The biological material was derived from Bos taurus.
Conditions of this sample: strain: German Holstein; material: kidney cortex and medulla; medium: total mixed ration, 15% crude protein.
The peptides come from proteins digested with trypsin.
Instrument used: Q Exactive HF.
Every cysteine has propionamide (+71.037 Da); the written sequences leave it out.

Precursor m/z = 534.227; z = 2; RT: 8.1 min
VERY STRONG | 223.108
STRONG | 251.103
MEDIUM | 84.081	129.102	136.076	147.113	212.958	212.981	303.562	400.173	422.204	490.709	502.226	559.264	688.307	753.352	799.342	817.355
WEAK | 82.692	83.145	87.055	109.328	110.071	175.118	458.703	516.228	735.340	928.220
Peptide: SYEEHM[Oxidation]QK 99%
Modifications: oxidation on M6 | Elemental formula: C44H66N12O17S | Intensity explained: 82% | Bonds covered: 6 of 7 | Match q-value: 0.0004 | From protein: Small ribosomal subunit protein uS15m (MRPS15, P82913) | Organism: Bos taurus | Order not fixed by the main ion series: M6-Q7
Explained peaks: immonium K-NH3 at 84.081, immonium H at 110.071, y1-H2O at 129.102, immonium Y at 136.076, y1 at 147.113, a2 at 223.108, b2 at 251.103, y6-H2O^2 at 400.173, y3 at 422.204, y7^2 at 490.709, prec-CH4SO^2 at 502.226, y4 at 559.264, y5 at 688.307, y6-CH4SO at 753.352, y6-H2O at 799.342, y6 at 817.355